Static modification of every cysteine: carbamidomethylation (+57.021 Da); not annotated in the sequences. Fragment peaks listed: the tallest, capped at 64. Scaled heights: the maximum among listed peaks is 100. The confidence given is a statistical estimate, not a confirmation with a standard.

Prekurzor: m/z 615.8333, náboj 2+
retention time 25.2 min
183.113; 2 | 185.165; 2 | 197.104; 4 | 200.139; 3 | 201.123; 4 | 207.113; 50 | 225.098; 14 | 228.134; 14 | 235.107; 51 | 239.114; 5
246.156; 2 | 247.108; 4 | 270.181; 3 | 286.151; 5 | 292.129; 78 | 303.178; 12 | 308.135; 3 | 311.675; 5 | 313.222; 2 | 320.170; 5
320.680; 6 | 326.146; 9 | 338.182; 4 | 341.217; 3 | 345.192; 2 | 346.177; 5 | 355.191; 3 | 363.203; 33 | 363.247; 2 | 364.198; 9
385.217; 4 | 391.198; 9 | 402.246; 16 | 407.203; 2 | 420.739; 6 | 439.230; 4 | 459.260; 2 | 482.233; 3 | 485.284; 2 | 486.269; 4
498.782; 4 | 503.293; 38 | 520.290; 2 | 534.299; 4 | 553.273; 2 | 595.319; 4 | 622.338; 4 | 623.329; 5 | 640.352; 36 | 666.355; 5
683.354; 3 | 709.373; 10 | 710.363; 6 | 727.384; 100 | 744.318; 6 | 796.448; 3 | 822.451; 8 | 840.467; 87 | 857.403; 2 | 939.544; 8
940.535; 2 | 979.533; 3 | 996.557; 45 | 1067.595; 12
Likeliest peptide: YAGVISHTVGAR [near certain]
Theoretical neutral mass: 1229.6517 Da
Precursor mass error: +0.3 ppm
Explained intensity: 93%
Neutral mass: 1229.652 Da
Fragment annotation:
| m/z | ion |
|---|---|
| 183.113 | int. IS-H2O |
| 197.104 | int. SH-CO |
| 201.123 | int. IS |
| 207.113 | a2 |
| 225.098 | int. SH |
| 228.134 | int. AGV |
| 235.107 | b2 |
| 239.114 | int. HT |
| 246.156 | y2 |
| 270.181 | int. GVI |
| 286.151 | y3-NH3 |
| 292.129 | b3 |
| 303.178 | y3 |
| 308.135 | int. SHT-H2O |
| 311.675 | y6-H2O^2 |
| 320.170 | int. ISH-H2O |
| 320.680 | y6^2 |
| 326.146 | int. SHT |
| 338.182 | int. ISH |
| 341.217 | int. AGVI |
| 355.191 | y7-H2O^2 |
| 363.203 | a4 |
| 364.198 | y7^2 |
| 385.217 | y4-NH3 |
| 391.198 | b4 |
| 402.246 | y4 |
| 420.739 | y8^2 |
| 439.230 | int. ISHT |
| 485.284 | y5-H2O |
| 486.269 | b5-H2O |
| 498.782 | y10^2 |
| 503.293 | y5 |
| 534.299 | y11^2 |
| 622.338 | y6-H2O |
| 623.329 | y6-NH3 |
| 640.352 | y6 |
| 709.373 | y7-H2O |
| 710.363 | b7-H2O |
| 727.384 | y7 |
| 822.451 | y8-H2O |
| 840.467 | y8 |
| 939.544 | y9 |
| 979.533 | y10-NH3 |
| 996.557 | y10 |
| 1067.595 | y11 |

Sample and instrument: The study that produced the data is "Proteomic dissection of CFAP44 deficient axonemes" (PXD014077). This one is from Leishmania mexicana MHOM/GT/2001/U1103. The sample: strain: MHOM/GT/2001/U1103 Cas9 T7; material: flagellar skeletons (axonemes) of promastigotes; genotype: parental (Cas9 T7); extract: detergent- and salt-insoluble flagellar skeleton fraction. The proteins underwent trypsin digestion. Setup: Q Exactive, HCD.